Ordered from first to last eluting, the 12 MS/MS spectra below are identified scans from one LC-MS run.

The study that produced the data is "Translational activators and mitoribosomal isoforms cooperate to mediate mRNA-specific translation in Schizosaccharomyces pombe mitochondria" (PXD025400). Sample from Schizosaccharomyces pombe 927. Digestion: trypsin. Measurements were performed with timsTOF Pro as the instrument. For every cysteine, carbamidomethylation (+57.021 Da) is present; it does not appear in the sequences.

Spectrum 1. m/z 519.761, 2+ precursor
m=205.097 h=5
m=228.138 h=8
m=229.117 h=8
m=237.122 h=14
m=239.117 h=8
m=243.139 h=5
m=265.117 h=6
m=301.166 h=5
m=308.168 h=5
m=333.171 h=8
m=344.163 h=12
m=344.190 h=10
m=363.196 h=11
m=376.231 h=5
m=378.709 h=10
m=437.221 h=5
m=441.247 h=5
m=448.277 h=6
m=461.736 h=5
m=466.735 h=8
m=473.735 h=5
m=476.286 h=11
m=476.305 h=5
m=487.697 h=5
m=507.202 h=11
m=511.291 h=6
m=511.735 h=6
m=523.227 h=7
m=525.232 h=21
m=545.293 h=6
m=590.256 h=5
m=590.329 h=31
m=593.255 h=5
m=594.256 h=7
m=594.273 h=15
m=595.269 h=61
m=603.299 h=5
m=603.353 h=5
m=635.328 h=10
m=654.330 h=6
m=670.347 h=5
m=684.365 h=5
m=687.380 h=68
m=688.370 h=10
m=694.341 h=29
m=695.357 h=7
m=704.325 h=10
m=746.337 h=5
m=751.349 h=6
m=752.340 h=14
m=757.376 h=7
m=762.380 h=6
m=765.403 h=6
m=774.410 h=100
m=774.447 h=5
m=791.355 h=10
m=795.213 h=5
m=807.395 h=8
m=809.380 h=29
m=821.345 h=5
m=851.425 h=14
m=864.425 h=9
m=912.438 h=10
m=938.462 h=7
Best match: TYSPNLTSR [secure]
Fragment annotation:
- 237.122: a2
- 265.117: b2
- 344.190: y6^2
- 363.196: y3
- 378.709: y7-18^2
- 476.286: y4
- 590.329: y5
- 670.347: y6-17
- 687.380: y6
- 757.376: y7-17
- 774.410: y7
- 864.425: b8

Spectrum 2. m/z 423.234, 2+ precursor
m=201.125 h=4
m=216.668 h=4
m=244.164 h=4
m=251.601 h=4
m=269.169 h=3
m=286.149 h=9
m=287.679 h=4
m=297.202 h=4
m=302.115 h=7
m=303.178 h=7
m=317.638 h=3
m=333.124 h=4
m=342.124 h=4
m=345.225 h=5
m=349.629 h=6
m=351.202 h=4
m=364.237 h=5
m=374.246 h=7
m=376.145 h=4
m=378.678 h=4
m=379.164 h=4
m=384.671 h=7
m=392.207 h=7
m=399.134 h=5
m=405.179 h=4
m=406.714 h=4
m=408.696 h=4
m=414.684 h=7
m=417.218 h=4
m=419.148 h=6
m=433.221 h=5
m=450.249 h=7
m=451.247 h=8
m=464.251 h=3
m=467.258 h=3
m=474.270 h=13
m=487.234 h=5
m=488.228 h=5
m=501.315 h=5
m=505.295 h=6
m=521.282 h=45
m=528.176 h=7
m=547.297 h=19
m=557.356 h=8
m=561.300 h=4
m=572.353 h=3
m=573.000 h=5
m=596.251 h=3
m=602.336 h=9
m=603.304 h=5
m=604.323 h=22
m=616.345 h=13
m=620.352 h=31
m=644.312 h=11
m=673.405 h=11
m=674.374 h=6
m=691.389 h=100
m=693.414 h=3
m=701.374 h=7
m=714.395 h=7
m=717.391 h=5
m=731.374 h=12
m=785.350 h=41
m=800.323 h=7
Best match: GPAVAFQR [secure]
Fragment annotation:
- 286.149: y2-17
- 303.178: y2
- 433.221: y3-17
- 450.249: y3
- 521.282: y4
- 620.352: y5
- 691.389: y6

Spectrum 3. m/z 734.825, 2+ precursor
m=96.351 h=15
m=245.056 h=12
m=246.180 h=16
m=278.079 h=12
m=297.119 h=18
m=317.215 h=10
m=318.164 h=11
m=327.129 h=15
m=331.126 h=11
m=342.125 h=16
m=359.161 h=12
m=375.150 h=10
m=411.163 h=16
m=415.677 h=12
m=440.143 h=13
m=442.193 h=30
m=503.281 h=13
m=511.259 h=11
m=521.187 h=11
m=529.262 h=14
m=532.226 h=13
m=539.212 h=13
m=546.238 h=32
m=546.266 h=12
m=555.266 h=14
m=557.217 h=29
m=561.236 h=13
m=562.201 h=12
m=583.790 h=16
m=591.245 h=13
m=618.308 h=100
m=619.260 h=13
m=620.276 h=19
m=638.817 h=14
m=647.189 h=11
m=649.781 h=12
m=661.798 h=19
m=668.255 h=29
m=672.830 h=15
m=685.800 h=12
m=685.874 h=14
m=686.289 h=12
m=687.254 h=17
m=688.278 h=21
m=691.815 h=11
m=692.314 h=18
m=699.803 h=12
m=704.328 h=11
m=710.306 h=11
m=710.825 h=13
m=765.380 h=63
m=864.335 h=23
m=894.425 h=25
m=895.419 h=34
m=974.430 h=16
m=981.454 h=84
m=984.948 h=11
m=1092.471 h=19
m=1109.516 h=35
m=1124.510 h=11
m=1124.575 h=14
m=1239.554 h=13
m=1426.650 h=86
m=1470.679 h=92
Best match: ETEQSEFDDAAVK [secure]
Fragment annotation:
- 246.180: y2
- 317.215: y3
- 342.125: b3-18
- 503.281: y5
- 555.266: y10^2
- 557.217: b5-18
- 618.308: y6
- 661.798: y12-17^2
- 687.254: b6-17
- 765.380: y7
- 894.425: y8
- 981.454: y9
- 1092.471: y10-17
- 1109.516: y10

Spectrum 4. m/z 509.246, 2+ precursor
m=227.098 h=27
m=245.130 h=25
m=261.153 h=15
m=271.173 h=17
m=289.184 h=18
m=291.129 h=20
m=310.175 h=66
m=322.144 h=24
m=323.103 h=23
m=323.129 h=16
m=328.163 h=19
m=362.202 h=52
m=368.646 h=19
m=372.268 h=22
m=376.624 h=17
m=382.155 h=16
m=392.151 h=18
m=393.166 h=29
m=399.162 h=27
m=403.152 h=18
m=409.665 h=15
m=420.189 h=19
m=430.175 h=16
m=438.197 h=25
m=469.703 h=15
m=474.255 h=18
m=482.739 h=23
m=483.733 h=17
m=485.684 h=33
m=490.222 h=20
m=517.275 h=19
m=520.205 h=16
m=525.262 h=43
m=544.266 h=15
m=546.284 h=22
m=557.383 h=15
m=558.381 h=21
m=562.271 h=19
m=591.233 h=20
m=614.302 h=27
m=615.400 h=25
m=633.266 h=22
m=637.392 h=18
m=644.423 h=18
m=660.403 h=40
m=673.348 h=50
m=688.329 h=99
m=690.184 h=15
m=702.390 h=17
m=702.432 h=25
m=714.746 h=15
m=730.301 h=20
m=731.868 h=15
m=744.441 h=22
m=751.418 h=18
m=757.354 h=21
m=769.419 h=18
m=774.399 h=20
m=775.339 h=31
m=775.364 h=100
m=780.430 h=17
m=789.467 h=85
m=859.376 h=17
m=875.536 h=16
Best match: ELSGSSFYK [secure]
Fragment annotation:
- 310.175: y2
- 544.266: y4
- 688.329: y6
- 757.354: y7-18
- 775.364: y7

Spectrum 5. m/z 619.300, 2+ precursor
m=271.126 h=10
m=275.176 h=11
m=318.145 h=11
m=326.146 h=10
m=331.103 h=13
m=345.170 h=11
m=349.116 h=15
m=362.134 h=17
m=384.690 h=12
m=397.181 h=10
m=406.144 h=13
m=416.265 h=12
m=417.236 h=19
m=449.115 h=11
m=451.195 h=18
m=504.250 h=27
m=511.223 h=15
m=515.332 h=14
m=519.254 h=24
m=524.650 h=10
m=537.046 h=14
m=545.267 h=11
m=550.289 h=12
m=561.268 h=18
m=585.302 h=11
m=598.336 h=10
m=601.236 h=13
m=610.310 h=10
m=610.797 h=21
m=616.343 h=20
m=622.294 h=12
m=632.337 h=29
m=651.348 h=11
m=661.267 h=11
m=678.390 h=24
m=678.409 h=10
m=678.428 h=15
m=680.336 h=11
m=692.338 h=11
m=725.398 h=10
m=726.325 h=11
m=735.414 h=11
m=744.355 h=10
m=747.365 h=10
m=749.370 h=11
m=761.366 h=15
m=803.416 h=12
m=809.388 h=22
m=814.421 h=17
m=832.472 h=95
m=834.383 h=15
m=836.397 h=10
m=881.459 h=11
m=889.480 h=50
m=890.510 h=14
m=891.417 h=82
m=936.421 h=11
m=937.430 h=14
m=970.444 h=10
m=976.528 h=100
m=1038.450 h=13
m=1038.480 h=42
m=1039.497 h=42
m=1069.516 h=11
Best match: CTSGPGYVQLR [secure]
Fragment annotation:
- 318.145: int. PGY
- 331.103: b3-18
- 349.116: b3
- 406.144: b4
- 416.265: y3
- 515.332: y4
- 610.310: precursor-18^2
- 610.797: precursor-17^2
- 678.390: y5
- 735.414: y6
- 832.472: y7
- 889.480: y8
- 976.528: y9

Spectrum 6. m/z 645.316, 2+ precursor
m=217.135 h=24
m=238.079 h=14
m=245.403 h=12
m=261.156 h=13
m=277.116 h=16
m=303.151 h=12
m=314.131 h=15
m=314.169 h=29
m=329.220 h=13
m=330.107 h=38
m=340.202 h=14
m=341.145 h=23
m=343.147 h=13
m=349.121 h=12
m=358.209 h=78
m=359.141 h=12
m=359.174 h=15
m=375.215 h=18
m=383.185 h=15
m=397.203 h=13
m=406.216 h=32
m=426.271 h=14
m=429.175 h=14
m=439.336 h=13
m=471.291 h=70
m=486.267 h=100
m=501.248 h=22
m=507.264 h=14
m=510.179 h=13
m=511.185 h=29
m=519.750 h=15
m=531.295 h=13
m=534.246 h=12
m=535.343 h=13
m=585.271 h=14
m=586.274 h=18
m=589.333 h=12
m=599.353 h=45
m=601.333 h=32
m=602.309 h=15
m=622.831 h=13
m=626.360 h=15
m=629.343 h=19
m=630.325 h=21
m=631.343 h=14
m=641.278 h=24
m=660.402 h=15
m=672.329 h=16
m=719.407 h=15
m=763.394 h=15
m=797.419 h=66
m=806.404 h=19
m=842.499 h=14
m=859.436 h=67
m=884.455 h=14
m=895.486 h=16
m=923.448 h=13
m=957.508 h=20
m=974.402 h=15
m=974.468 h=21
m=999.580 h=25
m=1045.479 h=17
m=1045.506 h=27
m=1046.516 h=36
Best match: MIADPDQLMQK [probable]
Fragment annotation:
- 217.135: a2
- 406.216: y3
- 630.325: y5-17
- 859.436: y7
- 974.468: y8
- 1045.506: y9

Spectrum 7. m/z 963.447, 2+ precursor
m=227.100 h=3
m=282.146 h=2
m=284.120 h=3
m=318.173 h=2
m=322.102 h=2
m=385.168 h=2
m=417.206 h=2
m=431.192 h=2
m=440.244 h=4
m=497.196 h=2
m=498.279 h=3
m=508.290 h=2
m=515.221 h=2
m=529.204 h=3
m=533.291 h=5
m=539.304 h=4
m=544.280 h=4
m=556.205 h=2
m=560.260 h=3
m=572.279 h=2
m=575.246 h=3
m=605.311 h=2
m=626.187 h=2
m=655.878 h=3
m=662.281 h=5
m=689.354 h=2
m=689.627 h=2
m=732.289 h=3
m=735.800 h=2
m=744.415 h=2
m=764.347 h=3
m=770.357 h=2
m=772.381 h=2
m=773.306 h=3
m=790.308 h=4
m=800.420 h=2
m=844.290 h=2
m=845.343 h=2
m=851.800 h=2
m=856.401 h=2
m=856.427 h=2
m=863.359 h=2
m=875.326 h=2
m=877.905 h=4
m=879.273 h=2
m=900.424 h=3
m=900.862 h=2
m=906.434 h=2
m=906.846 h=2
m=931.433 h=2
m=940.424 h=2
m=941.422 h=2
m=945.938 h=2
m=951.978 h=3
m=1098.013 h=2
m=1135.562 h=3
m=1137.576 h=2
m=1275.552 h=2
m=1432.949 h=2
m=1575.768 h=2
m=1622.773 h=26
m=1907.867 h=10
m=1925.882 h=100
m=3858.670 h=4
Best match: DTSPNFEATYNFVQHR [probable]
Fragment annotation:
- 440.244: y3
- 497.196: b5-18
- 539.304: y4
- 662.281: b6
- 773.306: b7-18
- 800.420: y6
- 845.343: b8-17
- 1135.562: y9
- 1622.773: y13
- 1925.882: precursor

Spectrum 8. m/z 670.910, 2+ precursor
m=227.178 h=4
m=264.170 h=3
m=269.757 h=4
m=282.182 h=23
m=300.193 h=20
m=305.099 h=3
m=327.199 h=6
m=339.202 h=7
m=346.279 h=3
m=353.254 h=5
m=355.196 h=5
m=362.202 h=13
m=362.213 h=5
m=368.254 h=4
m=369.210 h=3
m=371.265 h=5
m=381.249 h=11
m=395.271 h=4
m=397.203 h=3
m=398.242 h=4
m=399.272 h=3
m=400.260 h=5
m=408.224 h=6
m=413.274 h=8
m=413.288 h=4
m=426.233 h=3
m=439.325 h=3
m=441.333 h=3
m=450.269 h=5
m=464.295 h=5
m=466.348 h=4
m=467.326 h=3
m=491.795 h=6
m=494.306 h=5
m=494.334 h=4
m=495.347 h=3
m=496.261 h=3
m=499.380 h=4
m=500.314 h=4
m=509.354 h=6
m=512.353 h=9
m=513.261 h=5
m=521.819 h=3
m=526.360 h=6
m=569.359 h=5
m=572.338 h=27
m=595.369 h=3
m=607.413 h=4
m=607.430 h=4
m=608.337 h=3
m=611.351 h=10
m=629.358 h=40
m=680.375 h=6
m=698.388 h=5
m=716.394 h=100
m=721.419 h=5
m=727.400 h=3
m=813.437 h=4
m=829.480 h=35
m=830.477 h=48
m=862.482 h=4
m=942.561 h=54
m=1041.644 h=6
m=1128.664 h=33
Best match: LVSVLLSGPIASGK [secure]
Fragment annotation:
- 282.182: b3-18
- 300.193: b3
- 339.202: int. GPIA
- 355.196: int. LSGP
- 362.202: y4
- 381.249: b4-18
- 413.274: int. SVLL
- 426.233: int. PIASG
- 494.334: b5-18
- 512.353: b5
- 572.338: y6
- 607.413: b6-18
- 611.351: y7-18
- 629.358: y7
- 698.388: y8-18
- 716.394: y8
- 829.480: y9
- 942.561: y10
- 1041.644: y11
- 1128.664: y12

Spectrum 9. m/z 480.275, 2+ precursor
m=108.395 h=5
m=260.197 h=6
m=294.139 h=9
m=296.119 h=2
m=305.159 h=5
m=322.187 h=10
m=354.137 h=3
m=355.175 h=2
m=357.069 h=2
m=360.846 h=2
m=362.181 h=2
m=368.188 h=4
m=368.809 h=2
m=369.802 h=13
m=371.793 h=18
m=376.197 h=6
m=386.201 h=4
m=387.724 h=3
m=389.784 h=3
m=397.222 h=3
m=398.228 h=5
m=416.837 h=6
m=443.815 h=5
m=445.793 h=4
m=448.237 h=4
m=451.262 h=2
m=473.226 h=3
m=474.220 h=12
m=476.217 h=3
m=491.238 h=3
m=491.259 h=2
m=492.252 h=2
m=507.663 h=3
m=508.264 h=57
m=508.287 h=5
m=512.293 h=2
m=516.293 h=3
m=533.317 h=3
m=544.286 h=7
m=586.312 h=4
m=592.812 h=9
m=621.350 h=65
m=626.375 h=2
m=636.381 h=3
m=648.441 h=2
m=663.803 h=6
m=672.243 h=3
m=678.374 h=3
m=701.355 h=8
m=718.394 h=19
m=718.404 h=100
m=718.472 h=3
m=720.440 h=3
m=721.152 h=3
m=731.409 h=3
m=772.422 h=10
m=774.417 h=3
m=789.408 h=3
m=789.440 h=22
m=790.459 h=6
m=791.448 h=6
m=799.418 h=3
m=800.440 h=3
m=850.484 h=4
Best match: GLAPLWFR [secure]
Fragment annotation:
- 305.159: y2-17
- 322.187: y2
- 397.222: int. PLW
- 491.238: y3-17
- 508.264: y3
- 621.350: y4
- 718.404: y5
- 789.440: y6

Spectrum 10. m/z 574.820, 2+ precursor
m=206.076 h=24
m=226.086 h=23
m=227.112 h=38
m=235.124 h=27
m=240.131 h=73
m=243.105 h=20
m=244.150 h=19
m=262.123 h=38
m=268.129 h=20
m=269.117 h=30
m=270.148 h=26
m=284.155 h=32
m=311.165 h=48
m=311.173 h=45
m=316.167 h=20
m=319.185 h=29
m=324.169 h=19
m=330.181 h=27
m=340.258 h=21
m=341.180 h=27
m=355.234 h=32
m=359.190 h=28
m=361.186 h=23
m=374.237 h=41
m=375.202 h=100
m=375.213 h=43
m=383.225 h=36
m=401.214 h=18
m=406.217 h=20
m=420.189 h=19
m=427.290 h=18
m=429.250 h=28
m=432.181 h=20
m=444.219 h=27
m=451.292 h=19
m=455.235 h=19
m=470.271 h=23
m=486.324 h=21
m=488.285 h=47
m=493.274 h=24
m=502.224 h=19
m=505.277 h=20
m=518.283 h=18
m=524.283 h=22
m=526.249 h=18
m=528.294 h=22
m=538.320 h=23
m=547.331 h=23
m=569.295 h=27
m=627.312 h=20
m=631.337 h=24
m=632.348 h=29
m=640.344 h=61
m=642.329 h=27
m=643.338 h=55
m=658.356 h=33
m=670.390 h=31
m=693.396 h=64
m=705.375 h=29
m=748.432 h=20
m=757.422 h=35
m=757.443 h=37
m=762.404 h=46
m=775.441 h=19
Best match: NFILSTVANGI [probable]
Fragment annotation:
- 262.123: b2
- 375.202: b3
- 470.271: b4-18
- 488.285: b4
- 643.338: y7-18
- 658.356: b6-18
- 757.422: b7-18
- 775.441: b7

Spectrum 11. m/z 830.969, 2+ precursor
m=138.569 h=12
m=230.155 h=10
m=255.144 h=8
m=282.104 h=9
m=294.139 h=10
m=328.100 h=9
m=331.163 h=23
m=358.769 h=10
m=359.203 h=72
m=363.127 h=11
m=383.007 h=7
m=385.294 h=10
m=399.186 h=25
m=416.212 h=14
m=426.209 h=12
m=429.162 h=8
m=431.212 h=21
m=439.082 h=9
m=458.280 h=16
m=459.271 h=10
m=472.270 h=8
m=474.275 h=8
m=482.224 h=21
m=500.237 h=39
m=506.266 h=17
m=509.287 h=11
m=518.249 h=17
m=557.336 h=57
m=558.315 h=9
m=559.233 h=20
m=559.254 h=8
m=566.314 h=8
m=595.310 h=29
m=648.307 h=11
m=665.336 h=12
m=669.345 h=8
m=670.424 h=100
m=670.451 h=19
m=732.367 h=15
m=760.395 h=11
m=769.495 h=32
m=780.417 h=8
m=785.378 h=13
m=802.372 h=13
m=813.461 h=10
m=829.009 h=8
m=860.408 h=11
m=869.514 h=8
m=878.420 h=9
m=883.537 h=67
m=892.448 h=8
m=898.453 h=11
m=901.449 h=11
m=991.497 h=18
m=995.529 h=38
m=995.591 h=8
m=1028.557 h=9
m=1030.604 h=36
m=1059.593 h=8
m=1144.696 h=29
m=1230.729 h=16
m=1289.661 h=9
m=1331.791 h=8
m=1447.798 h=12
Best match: TIDTSLFNVIVVSPR [secure]
Fragment annotation:
- 255.144: y2-17
- 359.203: y3
- 431.212: b4
- 458.280: y4
- 474.275: int. LFNV
- 500.237: b5-18
- 518.249: b5
- 557.336: y5
- 670.424: y6
- 760.395: b7-18
- 769.495: y7
- 883.537: y8
- 892.448: b8
- 991.497: b9
- 1030.604: y9
- 1230.729: y11
- 1331.791: y12

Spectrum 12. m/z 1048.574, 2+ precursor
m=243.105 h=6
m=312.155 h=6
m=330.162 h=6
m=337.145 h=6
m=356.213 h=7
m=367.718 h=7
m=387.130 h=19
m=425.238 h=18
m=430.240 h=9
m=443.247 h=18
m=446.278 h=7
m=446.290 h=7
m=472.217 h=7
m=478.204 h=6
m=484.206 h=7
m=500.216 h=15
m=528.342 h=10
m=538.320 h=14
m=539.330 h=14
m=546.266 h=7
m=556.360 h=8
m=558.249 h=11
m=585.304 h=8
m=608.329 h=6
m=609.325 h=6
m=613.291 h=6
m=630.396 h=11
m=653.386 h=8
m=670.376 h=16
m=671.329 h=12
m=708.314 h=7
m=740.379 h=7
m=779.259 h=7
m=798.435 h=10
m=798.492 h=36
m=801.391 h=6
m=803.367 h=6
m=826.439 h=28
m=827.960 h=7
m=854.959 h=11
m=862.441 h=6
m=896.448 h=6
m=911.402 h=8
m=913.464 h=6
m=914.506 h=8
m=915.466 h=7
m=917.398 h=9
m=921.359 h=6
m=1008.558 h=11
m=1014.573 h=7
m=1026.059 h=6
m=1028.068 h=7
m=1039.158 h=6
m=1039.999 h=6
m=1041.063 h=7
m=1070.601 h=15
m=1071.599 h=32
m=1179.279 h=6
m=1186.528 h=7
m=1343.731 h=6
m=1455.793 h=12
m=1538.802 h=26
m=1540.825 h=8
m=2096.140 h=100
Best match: ELISINQDIGTNPAALIWK [secure]
Fragment annotation:
- 356.213: b3
- 425.238: b4-18
- 443.247: b4
- 446.278: y3
- 538.320: b5-18
- 630.396: y5
- 670.376: b6
- 798.435: b7
- 798.492: y7
- 862.441: y16-17^2
- 896.448: b8-17
- 913.464: b8
- 1070.601: y10
- 1540.825: y14
- 2096.140: precursor